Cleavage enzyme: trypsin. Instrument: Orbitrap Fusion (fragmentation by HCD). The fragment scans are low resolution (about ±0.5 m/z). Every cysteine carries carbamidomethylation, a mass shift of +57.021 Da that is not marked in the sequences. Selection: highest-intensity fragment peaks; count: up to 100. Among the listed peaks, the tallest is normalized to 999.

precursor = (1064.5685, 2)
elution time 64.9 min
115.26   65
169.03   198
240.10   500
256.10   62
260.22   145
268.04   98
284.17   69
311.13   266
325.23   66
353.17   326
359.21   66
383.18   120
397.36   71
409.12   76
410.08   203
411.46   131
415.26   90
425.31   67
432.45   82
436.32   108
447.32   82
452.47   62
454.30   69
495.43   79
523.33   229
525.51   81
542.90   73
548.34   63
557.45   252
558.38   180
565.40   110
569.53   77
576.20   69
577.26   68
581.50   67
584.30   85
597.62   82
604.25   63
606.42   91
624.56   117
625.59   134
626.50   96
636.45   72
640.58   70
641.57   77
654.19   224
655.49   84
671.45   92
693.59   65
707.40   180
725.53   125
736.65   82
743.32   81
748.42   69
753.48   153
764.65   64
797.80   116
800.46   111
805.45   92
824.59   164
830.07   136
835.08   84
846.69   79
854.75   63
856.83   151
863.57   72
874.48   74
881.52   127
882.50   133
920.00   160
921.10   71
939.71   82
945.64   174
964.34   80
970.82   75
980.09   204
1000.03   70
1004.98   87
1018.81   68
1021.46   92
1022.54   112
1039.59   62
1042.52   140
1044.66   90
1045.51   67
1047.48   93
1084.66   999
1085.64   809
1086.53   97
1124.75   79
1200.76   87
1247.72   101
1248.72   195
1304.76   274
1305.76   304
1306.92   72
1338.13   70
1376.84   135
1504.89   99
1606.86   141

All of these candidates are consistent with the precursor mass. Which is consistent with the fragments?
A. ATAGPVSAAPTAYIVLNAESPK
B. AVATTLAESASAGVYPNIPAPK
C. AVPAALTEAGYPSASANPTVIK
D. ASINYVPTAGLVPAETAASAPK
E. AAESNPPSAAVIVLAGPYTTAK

C - AVPAALTEAGYPSASANPTVIK. Count of matched b and y ions: 4 for A, 3 for B, 17 for C, 3 for D and 2 for E.

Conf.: 0.99
Peaks accounted for: a(3) 240.10; y(2) 260.22; y(3) 359.21; a(6) 495.43; b(6) 523.33; y(11)++ 542.90; y(5) 557.45; b(7)-H2O 606.42; b(7) or y(12)++ 624.56; y(6) 671.45; a(8) or y(7)-NH3 725.53; b(8) 753.48; b(9) 824.59; b(10)-H2O 863.57; b(10) 881.52; y(9)-H2O 882.50; b(11) 1044.66; b(11) iso1 1045.51; y(11) 1084.66; y(11) iso1 1085.64; y(12) 1247.72; y(13) 1304.76; y(15) 1504.89